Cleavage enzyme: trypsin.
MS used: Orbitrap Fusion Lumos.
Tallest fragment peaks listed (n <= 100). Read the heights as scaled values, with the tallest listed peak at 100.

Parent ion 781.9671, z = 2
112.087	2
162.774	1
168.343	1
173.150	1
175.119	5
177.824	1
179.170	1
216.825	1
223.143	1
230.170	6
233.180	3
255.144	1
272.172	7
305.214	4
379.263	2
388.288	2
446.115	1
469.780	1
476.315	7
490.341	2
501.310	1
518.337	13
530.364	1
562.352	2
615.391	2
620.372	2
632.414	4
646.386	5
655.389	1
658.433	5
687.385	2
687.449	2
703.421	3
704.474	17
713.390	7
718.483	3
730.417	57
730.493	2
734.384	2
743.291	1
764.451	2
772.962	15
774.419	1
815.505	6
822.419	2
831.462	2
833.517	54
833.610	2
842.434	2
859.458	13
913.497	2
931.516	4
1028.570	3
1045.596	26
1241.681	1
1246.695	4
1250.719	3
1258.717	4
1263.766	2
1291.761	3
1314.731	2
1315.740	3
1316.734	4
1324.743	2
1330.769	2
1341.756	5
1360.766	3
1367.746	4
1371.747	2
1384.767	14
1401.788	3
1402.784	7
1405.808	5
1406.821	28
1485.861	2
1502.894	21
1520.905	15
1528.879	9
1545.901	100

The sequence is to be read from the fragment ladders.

Taking the precursor at m/z 781.9671 with its charge of 2+, we get a neutral mass of 1561.920 Da.

Here is the y series, read from the C-terminus and starting from water plus a proton (19.018):
y1 175.119: +156.101 = R
y2 272.172: +97.053 = P
y3 704.474: +432.302 = K(+304.21)
y4 833.517: +129.043 = E
y6 1045.596: +212.079 = maybe D + P; order not shown
Step from the last y ion to MH+: 517.33 = maybe G + R, or N + V, after taking off the terminal +304.21; order not shown

b ladder, starting at 1.007 for a proton, read from the N-terminus:
b2 518.337: +517.330 = maybe G + R, or N + V, after taking off the terminal +304.21; order not shown
b3 615.391: +97.054 = P
b4 730.417: +115.026 = D
b5 859.458: +129.041 = E
b6 1291.761: +432.303 = K(+304.21)
Going from the last b ion to the whole peptide (MH+ minus water): 253.16 = maybe P + R; order not shown

So far the sequence reads [gap 517.330]PDEK(tmtpro)PR, with masses in place of the unread parts.

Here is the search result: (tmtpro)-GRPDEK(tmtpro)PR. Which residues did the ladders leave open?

(tmtpro)-GR accounts for the 517.330 gap (calc. 517.330).
Peptide mass: 1561.919 Da (calculated).

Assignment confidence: firm, 99%
Labelled peaks:
112.087 → imm. R-NH3
175.119 → y1
255.144 → y2-NH3
272.172 → y2
305.214 → intact tag
490.341 → a2
501.310 → b2-NH3
518.337 → b2
530.364 → internal K(tmtpro)P
562.352 → internal EK(tmtpro)
615.391 → b3
646.386 → b6^2
687.449 → y3-NH3
704.474 → y3
713.390 → b4-NH3
730.417 → b4
772.962 → parent-H2O^2
815.505 → y4-H2O
831.462 → a5
833.517 → y4
842.434 → b5-NH3
859.458 → b5
931.516 → y5-NH3
1028.570 → y6-NH3
1045.596 → y6
1263.766 → a6
1291.761 → b6